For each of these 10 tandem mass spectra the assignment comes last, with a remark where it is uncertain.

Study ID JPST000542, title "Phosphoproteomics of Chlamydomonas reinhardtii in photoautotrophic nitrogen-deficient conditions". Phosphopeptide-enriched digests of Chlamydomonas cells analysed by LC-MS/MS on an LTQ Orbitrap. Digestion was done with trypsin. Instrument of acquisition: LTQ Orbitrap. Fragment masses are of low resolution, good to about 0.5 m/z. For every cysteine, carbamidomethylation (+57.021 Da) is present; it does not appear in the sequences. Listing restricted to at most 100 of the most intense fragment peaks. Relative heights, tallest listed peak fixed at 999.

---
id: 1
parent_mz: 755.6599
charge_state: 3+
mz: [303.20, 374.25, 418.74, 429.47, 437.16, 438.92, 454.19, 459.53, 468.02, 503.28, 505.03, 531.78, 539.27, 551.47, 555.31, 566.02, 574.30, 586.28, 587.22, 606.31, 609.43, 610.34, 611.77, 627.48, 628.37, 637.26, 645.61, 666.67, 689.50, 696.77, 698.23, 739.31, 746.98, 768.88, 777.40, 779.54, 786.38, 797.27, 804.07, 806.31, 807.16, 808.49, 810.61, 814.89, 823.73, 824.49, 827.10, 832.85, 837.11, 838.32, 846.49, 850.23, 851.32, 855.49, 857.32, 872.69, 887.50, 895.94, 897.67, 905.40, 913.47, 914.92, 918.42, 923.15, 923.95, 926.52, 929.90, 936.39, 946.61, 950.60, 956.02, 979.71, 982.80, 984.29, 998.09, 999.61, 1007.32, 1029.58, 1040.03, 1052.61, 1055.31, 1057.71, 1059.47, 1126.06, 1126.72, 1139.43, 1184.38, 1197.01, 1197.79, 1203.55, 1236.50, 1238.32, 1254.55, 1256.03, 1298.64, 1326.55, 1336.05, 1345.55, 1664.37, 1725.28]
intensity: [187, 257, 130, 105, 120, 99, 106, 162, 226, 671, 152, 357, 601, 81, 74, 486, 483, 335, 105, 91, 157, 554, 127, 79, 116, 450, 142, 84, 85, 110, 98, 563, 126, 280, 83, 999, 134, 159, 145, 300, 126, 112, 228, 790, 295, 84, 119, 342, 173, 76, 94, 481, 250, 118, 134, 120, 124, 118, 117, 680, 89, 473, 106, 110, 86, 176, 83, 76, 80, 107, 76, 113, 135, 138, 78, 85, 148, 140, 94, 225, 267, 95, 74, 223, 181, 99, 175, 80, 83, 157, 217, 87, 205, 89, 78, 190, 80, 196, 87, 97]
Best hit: [Gln->pyro-Glu]-QS[Phospho]SAEAAEVAEAEAAAAAAEAQR
Probability correct: 0.60
Next best: [Gln->pyro-Glu]-QSS[Phospho]AEAAEVAEAEAAAAAAEAQR (prob. 0.35)
The peaks do not settle the modification site.
Neutral mass: 2263.958 Da
Fragment ions for the first candidate:
303.20 y2
374.25 y3
503.28 y4
574.30 y5
779.54 y16 2+
814.89 y17 2+
850.23 y18 2+
914.92 y19 2+
950.60 y20 2+
437.16 b4
637.26 b6
936.39 b9
1007.32 b10
846.49 b18 2+
946.61 b20 2+
627.48 y6-H2O
628.37 y6-NH3
539.27 b6-H3PO4
610.34 b7-H3PO4
739.31 b8-H3PO4
918.42 b9-H2O
555.31 b12-H3PO4 2+
832.85 b19-H3PO4 2+
897.67 b20-H3PO4 2+

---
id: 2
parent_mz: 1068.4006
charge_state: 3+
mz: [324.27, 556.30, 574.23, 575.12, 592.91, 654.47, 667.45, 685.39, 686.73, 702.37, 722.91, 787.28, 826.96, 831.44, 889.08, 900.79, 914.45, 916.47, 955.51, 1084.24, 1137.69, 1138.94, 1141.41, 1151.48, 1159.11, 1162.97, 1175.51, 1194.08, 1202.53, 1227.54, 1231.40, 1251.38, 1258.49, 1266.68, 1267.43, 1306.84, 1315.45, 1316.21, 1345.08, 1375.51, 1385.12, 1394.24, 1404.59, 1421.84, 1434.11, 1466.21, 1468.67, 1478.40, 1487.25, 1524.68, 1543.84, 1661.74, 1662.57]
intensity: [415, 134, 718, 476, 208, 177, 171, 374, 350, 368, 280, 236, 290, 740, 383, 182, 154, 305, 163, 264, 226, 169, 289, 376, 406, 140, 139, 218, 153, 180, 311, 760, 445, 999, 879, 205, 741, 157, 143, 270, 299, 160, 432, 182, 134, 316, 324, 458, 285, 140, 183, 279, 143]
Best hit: KAAEEDEEEEDEQEGGS[Phospho]EDADEQPGTSGR
Probability correct: 0.90
Elemental formula: C120H184N35O66P | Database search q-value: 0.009 | Neutral mass: 3202.180 Da
Fragment ions:
574.23 y6
702.37 y7
831.44 y8
900.79 y17 2+
1151.48 y21 2+
1404.59 b12
1661.74 b14
1251.38 b22 2+
1315.45 b23 2+
556.30 y6-H2O
722.91 y15-H3PO4 2+
787.28 y16-H3PO4 2+
1231.40 y23-H3PO4 2+
1258.49 b11-NH3
1202.53 b22-H3PO4 2+
1266.68 b23-H3PO4 2+
1434.11 b26-H2O 2+
1466.21 b28-H3PO4 2+
1306.84 b23-H2O 2+ or b23-NH3 2+
1394.24 b26-H3PO4 2+ or y25-NH3 2+
1662.57 b14 isotope

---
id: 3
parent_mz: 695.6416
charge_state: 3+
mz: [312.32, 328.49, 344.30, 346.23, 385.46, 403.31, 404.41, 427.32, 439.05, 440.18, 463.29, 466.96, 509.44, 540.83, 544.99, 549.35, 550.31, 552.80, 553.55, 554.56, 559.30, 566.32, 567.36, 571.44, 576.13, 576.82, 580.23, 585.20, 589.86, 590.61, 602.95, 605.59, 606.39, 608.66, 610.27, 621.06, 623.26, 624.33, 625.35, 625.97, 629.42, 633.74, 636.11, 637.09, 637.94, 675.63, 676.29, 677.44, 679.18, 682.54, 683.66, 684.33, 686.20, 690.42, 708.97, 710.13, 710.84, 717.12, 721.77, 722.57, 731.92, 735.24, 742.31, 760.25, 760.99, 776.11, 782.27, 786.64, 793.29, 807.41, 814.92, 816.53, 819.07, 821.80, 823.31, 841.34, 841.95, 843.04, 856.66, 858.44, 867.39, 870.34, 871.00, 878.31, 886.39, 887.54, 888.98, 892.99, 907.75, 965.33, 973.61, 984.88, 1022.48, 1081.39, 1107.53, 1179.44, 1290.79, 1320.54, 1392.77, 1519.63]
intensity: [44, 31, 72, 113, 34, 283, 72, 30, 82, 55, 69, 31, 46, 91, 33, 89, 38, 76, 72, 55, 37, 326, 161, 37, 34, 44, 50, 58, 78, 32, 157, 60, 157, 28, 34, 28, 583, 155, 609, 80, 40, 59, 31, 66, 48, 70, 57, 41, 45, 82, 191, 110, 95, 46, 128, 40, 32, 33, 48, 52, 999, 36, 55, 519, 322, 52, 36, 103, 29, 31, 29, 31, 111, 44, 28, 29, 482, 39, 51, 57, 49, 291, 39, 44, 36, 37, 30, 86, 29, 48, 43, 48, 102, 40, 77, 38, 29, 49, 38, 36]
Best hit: AGS[Phospho]AGNLGDAAAAAAAAAGYGNGR
Probability correct: 0.99
Elemental formula: C81H130N29O34P | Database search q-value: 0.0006 | Neutral mass: 2083.903 Da
Fragment ions:
346.23 y3
403.31 y4
566.32 y5
623.26 y6
823.31 b9
965.33 b11
1107.53 b13
625.35 b15 2+
1320.54 b16
731.92 b18 2+
1519.63 b19
760.25 b19 2+
841.95 b20 2+
870.34 b21 2+
549.35 y5-NH3
606.39 y6-NH3
708.97 y17-H2O 2+
610.27 b8-H3PO4
867.39 b11-H3PO4
540.83 b14-H3PO4 2+
404.41 y4 isotope
550.31 y5-NH3 isotope
567.36 y5 isotope
624.33 y6 isotope

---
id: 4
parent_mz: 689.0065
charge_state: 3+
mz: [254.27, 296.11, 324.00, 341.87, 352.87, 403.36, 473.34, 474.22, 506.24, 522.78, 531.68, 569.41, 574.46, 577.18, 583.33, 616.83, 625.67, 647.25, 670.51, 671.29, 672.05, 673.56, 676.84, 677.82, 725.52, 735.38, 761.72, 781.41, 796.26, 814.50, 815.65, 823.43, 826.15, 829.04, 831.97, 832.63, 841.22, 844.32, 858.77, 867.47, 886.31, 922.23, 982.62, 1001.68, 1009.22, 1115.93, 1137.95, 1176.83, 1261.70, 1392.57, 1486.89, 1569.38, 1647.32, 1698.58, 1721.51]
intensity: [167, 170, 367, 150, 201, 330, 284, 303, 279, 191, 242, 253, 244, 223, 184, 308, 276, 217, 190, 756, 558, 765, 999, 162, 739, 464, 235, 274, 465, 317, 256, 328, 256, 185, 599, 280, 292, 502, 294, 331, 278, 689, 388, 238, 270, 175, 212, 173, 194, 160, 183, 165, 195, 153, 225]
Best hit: SGAGS[Phospho]TLAAAAAAAVAAGAAAAQGK
Probability correct: 0.35
Next best: S[Phospho]GAGSTLAAAAAAAVAAGAAAAQGK (prob. 0.30); SGAGST[Phospho]LAAAAAAAVAAGAAAAQGK (prob. 0.25)
The peaks do not settle the modification site.
Neutral mass: 2063.998 Da
Fragment ions for the first candidate:
403.36 y4
474.22 y5
673.56 y8
671.29 y17 2+
1392.57 b17
831.97 b21 2+
982.62 b13-H3PO4
577.18 b15-H3PO4 2+
676.84 b18-H3PO4 2+
858.77 b22-H2O 2+
616.83 b15-H2O 2+ or y7
725.52 b18 2+ or b8
796.26 b9 or b20 2+
867.47 b10 or b22 2+

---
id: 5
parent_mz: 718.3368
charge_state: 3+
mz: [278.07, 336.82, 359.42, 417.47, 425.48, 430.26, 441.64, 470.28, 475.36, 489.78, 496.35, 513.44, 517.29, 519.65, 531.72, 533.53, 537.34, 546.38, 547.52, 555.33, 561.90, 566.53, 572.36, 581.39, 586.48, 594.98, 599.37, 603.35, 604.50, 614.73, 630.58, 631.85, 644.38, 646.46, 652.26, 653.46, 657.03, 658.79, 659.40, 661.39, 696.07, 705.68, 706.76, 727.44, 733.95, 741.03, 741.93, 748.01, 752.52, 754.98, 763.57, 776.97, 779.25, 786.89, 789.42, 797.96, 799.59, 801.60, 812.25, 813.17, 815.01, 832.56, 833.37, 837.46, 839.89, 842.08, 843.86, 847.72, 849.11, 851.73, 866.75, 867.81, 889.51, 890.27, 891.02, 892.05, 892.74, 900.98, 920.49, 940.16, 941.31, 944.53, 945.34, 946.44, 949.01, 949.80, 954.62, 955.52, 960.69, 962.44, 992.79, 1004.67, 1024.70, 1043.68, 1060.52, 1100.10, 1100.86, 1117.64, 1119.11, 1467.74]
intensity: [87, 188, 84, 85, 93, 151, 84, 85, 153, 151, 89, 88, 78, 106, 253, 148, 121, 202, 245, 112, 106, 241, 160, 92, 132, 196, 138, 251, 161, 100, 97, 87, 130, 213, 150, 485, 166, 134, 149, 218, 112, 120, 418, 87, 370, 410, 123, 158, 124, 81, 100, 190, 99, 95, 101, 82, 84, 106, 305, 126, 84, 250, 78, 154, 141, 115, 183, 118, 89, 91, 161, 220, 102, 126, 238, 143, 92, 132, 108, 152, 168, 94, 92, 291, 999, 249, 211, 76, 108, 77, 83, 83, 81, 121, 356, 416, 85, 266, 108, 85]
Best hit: KKPATS[Phospho]GSGAAGGGGGGEESALAR
Probability correct: 0.45
Next best: KKPAT[Phospho]SGSGAAGGGGGGEESALAR (prob. 0.30); KKPATSGS[Phospho]GAAGGGGGGEESALAR (prob. 0.20)
The peaks do not settle the modification site.
Neutral mass: 2151.989 Da
Fragment ions for the first candidate:
359.42 y3
430.26 y4
517.29 y5
646.46 y6
832.56 y8
889.51 y9
946.44 y10
1060.52 y12
1117.64 y13
594.98 y14 2+
630.58 y15 2+
949.01 y22 2+
425.48 b4
837.46 b8
547.52 b12 2+
661.39 b16 2+
954.62 b22 2+
705.68 b18-H3PO4 2+
849.11 b21-H3PO4 2+
941.31 b23-H3PO4 2+
833.37 y8 isotope

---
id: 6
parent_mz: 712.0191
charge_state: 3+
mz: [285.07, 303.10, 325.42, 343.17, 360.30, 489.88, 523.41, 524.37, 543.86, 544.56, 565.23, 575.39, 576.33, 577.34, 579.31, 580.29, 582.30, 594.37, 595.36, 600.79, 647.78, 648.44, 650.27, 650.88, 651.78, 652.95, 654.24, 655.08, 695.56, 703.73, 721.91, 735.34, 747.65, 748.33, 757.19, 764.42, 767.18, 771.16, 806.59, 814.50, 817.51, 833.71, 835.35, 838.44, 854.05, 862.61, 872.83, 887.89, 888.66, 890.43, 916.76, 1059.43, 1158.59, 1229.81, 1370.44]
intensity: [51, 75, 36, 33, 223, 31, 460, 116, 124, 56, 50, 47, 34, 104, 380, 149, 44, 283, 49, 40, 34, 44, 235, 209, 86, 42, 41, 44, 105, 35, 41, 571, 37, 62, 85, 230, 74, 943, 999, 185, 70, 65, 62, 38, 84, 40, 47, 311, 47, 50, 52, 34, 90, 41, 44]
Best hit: VPS[Phospho]GGLNPAAAAAAAAVAAYGQR
Probability correct: 0.90
Elemental formula: C89H145N28O31P | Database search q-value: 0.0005 | Neutral mass: 2133.035 Da
Fragment ions:
303.10 y2
360.30 y3
523.41 y4
594.37 y5
764.42 y7
543.86 b12 2+
579.31 b13 2+
650.27 b15 2+
735.34 b17 2+
771.16 b18 2+
806.59 b19 2+
887.89 b20 2+
343.17 y3-NH3
577.34 y5-NH3
648.44 y6-NH3
817.51 y8-H2O
721.91 b18-H3PO4 2+
524.37 y4 isotope
595.36 y5 isotope

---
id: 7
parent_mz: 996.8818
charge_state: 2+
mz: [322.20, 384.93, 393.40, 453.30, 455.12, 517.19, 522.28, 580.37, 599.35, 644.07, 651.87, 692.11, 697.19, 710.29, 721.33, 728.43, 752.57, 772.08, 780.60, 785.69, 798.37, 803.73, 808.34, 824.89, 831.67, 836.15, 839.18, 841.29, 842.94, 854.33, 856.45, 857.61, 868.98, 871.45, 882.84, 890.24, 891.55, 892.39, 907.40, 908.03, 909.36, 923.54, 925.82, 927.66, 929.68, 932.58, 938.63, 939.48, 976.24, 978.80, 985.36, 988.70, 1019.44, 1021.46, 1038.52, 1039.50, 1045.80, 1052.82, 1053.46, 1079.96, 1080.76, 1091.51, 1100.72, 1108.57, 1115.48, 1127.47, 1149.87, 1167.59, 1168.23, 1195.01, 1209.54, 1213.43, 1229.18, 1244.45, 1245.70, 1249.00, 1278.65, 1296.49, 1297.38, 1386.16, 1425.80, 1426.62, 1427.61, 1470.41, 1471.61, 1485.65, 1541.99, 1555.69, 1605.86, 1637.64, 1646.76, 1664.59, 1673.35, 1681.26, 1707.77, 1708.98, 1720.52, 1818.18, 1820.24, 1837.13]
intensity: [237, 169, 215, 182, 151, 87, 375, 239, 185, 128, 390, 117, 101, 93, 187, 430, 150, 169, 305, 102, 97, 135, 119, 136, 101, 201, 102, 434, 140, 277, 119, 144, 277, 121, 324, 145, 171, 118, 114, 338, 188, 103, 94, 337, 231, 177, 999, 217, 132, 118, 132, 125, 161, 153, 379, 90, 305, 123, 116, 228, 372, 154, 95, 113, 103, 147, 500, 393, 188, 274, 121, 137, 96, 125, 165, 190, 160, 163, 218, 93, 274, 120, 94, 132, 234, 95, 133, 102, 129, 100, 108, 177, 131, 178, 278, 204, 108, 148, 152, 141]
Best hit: LTAS[Phospho]DEEEEEEEEAFR
Probability correct: 0.90
Next best: LT[Phospho]ASDEEEEEEEEAFR (prob. 0.10)
The peaks do not settle the modification site.
Elemental formula: C78H118N19O40P | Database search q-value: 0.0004 | Neutral mass: 1991.749 Da
Fragment ions for the first candidate:
322.20 y2
393.40 y3
522.28 y4
780.60 y6
909.36 y7
1038.52 y8
1167.59 y9
1296.49 y10
1425.80 y11
1707.77 y13
453.30 b4
697.19 b6
1213.43 b10
1471.61 b12
1021.46 y8-NH3
1278.65 y10-H2O
841.29 y14-H3PO4 2+
599.35 b6-H3PO4
728.43 b7-H3PO4
808.34 b7-H2O
1115.48 b10-H3PO4
1244.45 b11-H3PO4
798.37 a7
891.55 y7-H2O or y15-H3PO4 2+
1039.50 y8 isotope
1426.62 y11 isotope

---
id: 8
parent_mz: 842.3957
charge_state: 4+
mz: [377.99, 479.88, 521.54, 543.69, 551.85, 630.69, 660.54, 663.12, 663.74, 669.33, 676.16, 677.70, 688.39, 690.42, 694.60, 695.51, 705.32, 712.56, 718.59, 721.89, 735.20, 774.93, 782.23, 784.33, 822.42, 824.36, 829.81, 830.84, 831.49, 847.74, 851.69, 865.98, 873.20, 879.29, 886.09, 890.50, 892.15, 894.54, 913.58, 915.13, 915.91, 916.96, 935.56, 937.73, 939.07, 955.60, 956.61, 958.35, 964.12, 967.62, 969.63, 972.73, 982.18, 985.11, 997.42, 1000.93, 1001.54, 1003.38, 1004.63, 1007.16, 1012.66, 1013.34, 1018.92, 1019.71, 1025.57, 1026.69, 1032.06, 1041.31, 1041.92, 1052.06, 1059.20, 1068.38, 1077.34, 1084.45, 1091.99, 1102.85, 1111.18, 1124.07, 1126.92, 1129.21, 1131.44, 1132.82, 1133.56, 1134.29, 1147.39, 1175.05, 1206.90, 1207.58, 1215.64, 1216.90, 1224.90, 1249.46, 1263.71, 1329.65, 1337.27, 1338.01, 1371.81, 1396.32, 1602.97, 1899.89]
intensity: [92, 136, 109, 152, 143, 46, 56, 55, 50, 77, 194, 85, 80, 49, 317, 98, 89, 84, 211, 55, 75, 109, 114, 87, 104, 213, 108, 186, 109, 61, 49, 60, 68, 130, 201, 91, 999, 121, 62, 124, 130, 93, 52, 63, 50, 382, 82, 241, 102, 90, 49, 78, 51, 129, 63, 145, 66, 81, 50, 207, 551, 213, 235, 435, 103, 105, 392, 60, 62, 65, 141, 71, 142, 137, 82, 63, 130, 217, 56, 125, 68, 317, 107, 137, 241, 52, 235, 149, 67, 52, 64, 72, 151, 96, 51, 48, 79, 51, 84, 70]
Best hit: IPS[Phospho]PPPLPPDFHTAATGGNGM[Oxidation]LFNFSQFGQK
Probability correct: 0.90
Elemental formula: C151H221N38O46PS | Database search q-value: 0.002 | Neutral mass: 3365.554 Da
Fragment ions:
694.60 y6
955.60 y8
551.85 y9 2+
1215.64 y10
997.42 y28 3+
377.99 b3
669.33 b6
782.23 b7
879.29 b8
688.39 b12 2+
1003.38 b20 2+
1132.82 b22 2+
1206.90 b23 2+
1263.71 b24 2+
1337.27 b25 2+
865.98 y16-H2O 2+
1124.07 b22-H2O 2+
1371.81 b26-H2O 2+
824.36 y15 2+ or y7-NH3
1084.45 y9-H2O or b22-H3PO4 2+
695.51 y6 isotope
956.61 y8 isotope

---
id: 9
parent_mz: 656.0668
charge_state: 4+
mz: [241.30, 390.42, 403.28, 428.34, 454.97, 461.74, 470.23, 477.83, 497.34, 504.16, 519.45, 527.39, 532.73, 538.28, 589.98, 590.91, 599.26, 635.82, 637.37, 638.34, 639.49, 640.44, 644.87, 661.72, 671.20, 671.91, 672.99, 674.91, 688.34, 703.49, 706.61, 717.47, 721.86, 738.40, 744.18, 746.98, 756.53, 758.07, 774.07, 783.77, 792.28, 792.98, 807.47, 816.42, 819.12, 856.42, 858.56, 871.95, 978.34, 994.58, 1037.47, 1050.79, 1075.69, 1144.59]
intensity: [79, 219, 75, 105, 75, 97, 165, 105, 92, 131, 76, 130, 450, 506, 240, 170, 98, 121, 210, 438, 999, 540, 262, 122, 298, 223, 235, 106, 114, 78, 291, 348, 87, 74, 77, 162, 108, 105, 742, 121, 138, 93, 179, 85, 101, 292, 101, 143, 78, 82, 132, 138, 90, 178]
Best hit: T[Phospho]NSAAAALAAAAAAAGVLPPPLGASGGS[Phospho]R
Probability correct: 0.15
Next best: TNS[Phospho]AAAALAAAAAAAGVLPPPLGASGGS[Phospho]R (prob. 0.15); TNS[Phospho]AAAALAAAAAAAGVLPPPLGAS[Phospho]GGSR (prob. 0.15); T[Phospho]NSAAAALAAAAAAAGVLPPPLGAS[Phospho]GGSR (prob. 0.10); another sequence or form (prob. 0.45)
The peaks do not settle the modification site.
Neutral mass: 2620.238 Da
Fragment ions for the first candidate:
671.20 y7
538.28 y11 2+
672.99 y14 2+
744.18 y16 2+
532.73 b12 2+
639.49 b15 2+
717.47 b17 2+
774.07 b18 2+
1037.47 b13-H3PO4
519.45 b13-H3PO4 2+
1075.69 y11 or y25-H2O 2+

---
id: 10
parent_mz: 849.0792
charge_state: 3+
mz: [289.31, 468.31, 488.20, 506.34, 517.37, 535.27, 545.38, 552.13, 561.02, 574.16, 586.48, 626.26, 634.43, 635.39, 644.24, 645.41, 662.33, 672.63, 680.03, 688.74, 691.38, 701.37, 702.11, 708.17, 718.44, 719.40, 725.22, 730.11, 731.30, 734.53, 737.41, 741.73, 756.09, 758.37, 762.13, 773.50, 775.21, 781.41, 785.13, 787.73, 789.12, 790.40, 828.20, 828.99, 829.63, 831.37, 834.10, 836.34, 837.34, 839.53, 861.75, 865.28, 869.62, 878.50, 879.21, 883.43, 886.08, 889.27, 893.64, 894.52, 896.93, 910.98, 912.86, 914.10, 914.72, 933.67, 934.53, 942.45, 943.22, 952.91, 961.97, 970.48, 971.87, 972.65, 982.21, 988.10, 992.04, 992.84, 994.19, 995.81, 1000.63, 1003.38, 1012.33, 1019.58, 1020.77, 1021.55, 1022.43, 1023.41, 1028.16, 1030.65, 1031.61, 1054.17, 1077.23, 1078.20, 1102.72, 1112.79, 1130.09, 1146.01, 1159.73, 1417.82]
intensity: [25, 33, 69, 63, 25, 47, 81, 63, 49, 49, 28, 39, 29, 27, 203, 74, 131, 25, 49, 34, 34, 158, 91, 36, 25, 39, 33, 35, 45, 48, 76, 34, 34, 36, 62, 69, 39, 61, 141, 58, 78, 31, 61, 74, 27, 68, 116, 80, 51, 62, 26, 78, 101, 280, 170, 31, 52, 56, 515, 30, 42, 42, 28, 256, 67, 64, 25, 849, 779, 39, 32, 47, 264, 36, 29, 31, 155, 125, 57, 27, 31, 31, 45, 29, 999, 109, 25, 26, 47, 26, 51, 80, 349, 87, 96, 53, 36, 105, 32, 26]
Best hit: YGTALGVGAAPNAVM[Oxidation]AGFRPS[Phospho]GSGLK
Probability correct: 0.55
Next best: YGTALGVGAAPNAVM[Oxidation]AGFRPSGS[Phospho]GLK (prob. 0.40)
The peaks do not settle the modification site.
Neutral mass: 2544.216 Da
Fragment ions for the first candidate:
725.22 y7
702.11 y13 2+
737.41 y14 2+
878.50 y17 2+
914.10 y18 2+
942.45 y19 2+
992.04 y20 2+
1020.77 y21 2+
1077.23 y22 2+
506.34 b5
662.33 b7
719.40 b8
790.40 b9
910.98 b19 2+
834.10 y16-H2O 2+
869.62 y17-H2O 2+
893.64 y19-H3PO4 2+
971.87 y21-H3PO4 2+
488.20 b5-H2O
545.38 b6-H2O
644.24 b7-H2O
701.37 b8-H2O
994.19 b21-H3PO4 2+
645.41 b7-H2O isotope